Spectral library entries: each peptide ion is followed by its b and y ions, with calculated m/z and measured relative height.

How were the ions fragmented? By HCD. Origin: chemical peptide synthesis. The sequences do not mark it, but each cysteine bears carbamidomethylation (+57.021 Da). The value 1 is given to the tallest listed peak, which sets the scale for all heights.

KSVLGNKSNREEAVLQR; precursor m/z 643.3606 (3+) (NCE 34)
175.119 [0.23] = y1
216.134 [0.05] = b2
303.178 [0.03] = y2
315.203 [0.03] = b3
416.262 [0.03] = y3
428.287 [0.04] = b4
485.308 [0.01] = b5
500.780 [0.02] = y8(2+)
515.330 [0.02] = y4
557.802 [0.02] = y9(2+)
586.367 [0.07] = y5
601.318 [0.14] = y10(2+)
665.365 [0.09] = y11(2+)
671.857 [0.01] = b12(2+)
707.376 [0.02] = b13(2+)
715.410 [0.04] = y6
722.387 [0.12] = y12(2+)
750.898 [0.91] = y13(2+)
756.910 [0.04] = b14(2+)
807.440 [0.72] = y14(2+)
813.452 [0.02] = b15(2+)
844.452 [0.04] = y7
856.974 [0.47] = y15(2+)
900.490 [1.00] = y16(2+)

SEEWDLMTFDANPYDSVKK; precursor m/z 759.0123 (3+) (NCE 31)
147.113 [0.13] = y1
217.082 [1.00] = b2
275.208 [0.13] = y2
346.124 [0.34] = b3
374.276 [0.02] = y3
418.729 [0.14] = y7(2+)
461.308 [0.19] = y4
475.751 [0.02] = y8(2+)
511.269 [0.03] = y9(2+)
532.204 [0.07] = b4
568.783 [0.03] = y10(2+)
576.335 [0.11] = y5
642.317 [0.09] = y11(2+)
647.231 [0.04] = b5
692.841 [0.15] = y12(2+)
739.398 [0.08] = y6
758.361 [0.19] = y13(2+)
760.315 [0.05] = b6
814.903 [0.10] = y14(2+)
836.451 [0.63] = y7
872.417 [0.13] = y15(2+)
950.494 [0.23] = y8
965.456 [0.13] = y16(2+)
1021.531 [0.24] = y9
1029.978 [0.07] = y17(2+)
1136.558 [0.26] = y10
1283.627 [0.22] = y11
1384.674 [0.27] = y12
1515.715 [0.09] = y13
1628.799 [0.02] = y14

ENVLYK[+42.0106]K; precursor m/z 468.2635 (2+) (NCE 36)
147.113 [0.14] = y1
244.093 [0.37] = b2
297.186 [0.01] = y4(2+)
317.218 [1.00] = y2
343.161 [0.05] = b3
480.282 [0.78] = y3
593.366 [0.42] = y4
692.434 [0.10] = y5
806.477 [0.01] = y6

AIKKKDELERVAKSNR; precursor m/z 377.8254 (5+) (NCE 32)
175.119 [0.44] = y1
185.128 [0.09] = b2
188.601 [0.07] = y3(2+)
252.648 [0.05] = y4(2+)
277.503 [0.04] = y7(3+)
285.210 [0.04] = b5(2+)
288.167 [0.07] = y5(2+)
289.162 [0.25] = y2
320.518 [0.02] = y8(3+)
337.701 [0.04] = y6(2+)
342.724 [0.02] = b6(2+)
352.541 [0.01] = b9(3+)
376.194 [1.00] = y3
401.226 [0.09] = y10(3+)
404.575 [0.09] = b10(3+)
407.245 [0.12] = b7(2+)
415.751 [0.22] = y7(2+)
437.598 [0.04] = b11(3+)
439.569 [0.12] = y11(3+)
461.277 [0.04] = b12(3+)
480.273 [0.60] = y8(2+)
482.267 [0.34] = y12(3+)
503.975 [0.02] = b13(3+)
504.289 [0.25] = y4
524.965 [0.83] = y13(3+)
528.308 [0.16] = b9(2+)
536.815 [0.69] = y9(2+)
567.664 [0.51] = y14(3+)
571.000 [0.01] = b15(3+)
575.326 [0.13] = y5
601.336 [0.55] = y10(2+)
658.849 [0.80] = y11(2+)
674.394 [0.07] = y6
722.897 [0.66] = y12(2+)
786.944 [0.15] = y13(2+)

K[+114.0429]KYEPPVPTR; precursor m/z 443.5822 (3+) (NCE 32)
175.119 [0.13] = y1
187.113 [0.07] = y3(2+)
276.167 [0.03] = y2
285.174 [0.05] = y5(2+)
332.177 [0.01] = b4(2+)
333.700 [0.18] = y6(2+)
371.240 [0.05] = b2
373.219 [1.00] = y3
380.703 [0.23] = b5(2+)
429.229 [0.16] = b6(2+)
472.288 [0.12] = y4
534.303 [0.03] = b3
543.801 [0.03] = y9(2+)
569.341 [0.53] = y5
663.346 [0.15] = b4
666.393 [0.15] = y6
760.399 [0.15] = b5
795.436 [0.01] = y7
958.499 [0.04] = y8

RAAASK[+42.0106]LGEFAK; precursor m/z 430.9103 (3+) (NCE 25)
147.113 [0.05] = y1
218.150 [0.07] = y2
299.183 [0.03] = b3
314.182 [0.05] = b6(2+)
332.687 [0.09] = y6(2+)
365.218 [0.10] = y3
370.220 [0.16] = b4
370.724 [0.02] = b7(2+)
399.235 [0.01] = b8(2+)
417.740 [0.06] = y7(2+)
461.256 [0.02] = y8(2+)
494.261 [0.05] = y4
551.282 [1.00] = y5
627.357 [0.57] = b6
664.366 [0.63] = y6
740.441 [0.02] = b7
834.472 [0.03] = y7
926.505 [0.02] = b9

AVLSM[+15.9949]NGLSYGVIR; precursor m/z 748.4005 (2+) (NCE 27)
171.113 [0.57] = b2
175.119 [0.25] = y1
284.197 [0.25] = b3
288.203 [0.29] = y2
371.229 [0.12] = b4
387.271 [0.07] = y3
444.293 [0.38] = y4
518.264 [0.04] = b5
563.290 [0.23] = y10(2+)
606.806 [0.45] = y11(2+)
607.356 [0.33] = y5
632.307 [0.11] = b6
663.348 [0.73] = y12(2+)
689.329 [0.08] = b7
694.388 [1.00] = y6
712.882 [0.06] = y13(2+)
802.413 [0.05] = b8
807.472 [0.23] = y7
864.494 [0.68] = y8
889.445 [0.03] = b9
978.537 [0.89] = y9
1109.530 [0.14] = b11
1125.572 [0.33] = y10
1208.598 [0.07] = b12
1212.604 [0.76] = y11
1325.688 [0.23] = y12

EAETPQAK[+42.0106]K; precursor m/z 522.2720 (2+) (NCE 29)
147.113 [0.16] = y1
201.087 [0.15] = b2
307.187 [0.30] = y5(2+)
317.218 [0.10] = y2
330.130 [0.04] = b3
357.711 [0.08] = y6(2+)
388.255 [0.14] = y3
516.314 [0.06] = y4
613.367 [1.00] = y5
714.414 [0.25] = y6
843.457 [0.14] = y7

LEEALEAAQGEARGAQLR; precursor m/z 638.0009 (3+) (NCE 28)
175.119 [0.02] = y1
243.134 [0.43] = b2
372.177 [0.13] = b3
386.233 [0.03] = y7(2+)
443.214 [0.13] = b4
479.265 [0.07] = y9(2+)
543.294 [0.08] = y10(2+)
544.320 [0.02] = y5
556.298 [0.04] = b5
578.813 [0.23] = y11(2+)
614.331 [0.52] = y12(2+)
678.853 [0.89] = y13(2+)
685.340 [0.01] = b6
735.395 [0.61] = y14(2+)
770.913 [0.53] = y15(2+)
827.415 [0.03] = b8
835.434 [1.00] = y16(2+)
899.956 [0.17] = y17(2+)

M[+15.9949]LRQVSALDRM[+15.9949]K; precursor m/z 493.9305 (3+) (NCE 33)
147.113 [0.11] = y1
225.628 [0.42] = y3(2+)
261.127 [0.05] = b2
273.147 [0.62] = b4(2+)
283.142 [0.08] = y4(2+)
294.148 [0.08] = y2
322.681 [0.22] = b5(2+)
339.684 [0.40] = y5(2+)
366.197 [0.49] = b6(2+)
375.202 [0.22] = y6(2+)
401.716 [0.08] = b7(2+)
417.228 [0.17] = b3
418.718 [0.28] = y7(2+)
450.249 [0.22] = y3
458.258 [0.02] = b8(2+)
468.253 [0.06] = y8(2+)
545.286 [1.00] = b4
565.276 [0.85] = y4
593.822 [0.12] = b10(2+)
610.332 [0.15] = y10(2+)
644.355 [0.78] = b5
666.874 [0.12] = y11(2+)
678.360 [0.72] = y5
731.387 [0.37] = b6
749.397 [0.58] = y6
802.424 [0.51] = b7
836.429 [0.52] = y7
935.498 [0.02] = y8
1030.535 [0.08] = b9

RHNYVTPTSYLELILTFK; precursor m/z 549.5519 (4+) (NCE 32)
147.113 [0.19] = y1
286.140 [0.25] = b4(2+)
294.181 [0.30] = y2
311.202 [0.03] = y5(2+)
335.675 [0.10] = b5(2+)
386.198 [0.33] = b6(2+)
395.229 [0.58] = y3
408.210 [0.11] = b3
434.725 [0.06] = b7(2+)
485.249 [0.20] = b8(2+)
488.808 [0.02] = y8(2+)
508.313 [0.72] = y4
528.765 [0.34] = b9(2+)
571.274 [0.19] = b4
610.296 [0.16] = b10(2+)
621.397 [0.62] = y5
666.838 [0.16] = b11(2+)
670.342 [0.41] = b5
712.905 [0.02] = y12(2+)
731.360 [0.33] = b12(2+)
734.481 [0.71] = y6
771.390 [1.00] = b6
787.902 [0.09] = b13(2+)
863.524 [0.75] = y7
969.490 [0.06] = b8
976.608 [0.18] = y8
1056.522 [0.17] = b9
1219.585 [0.11] = b10
1226.703 [0.03] = y10

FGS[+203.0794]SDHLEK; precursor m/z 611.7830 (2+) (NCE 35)
147.113 [0.13] = y1
205.097 [0.14] = b2
276.155 [0.13] = y2
389.239 [0.20] = y3
495.209 [0.04] = b3
526.298 [1.00] = y4
641.325 [0.15] = y5
728.357 [0.17] = y6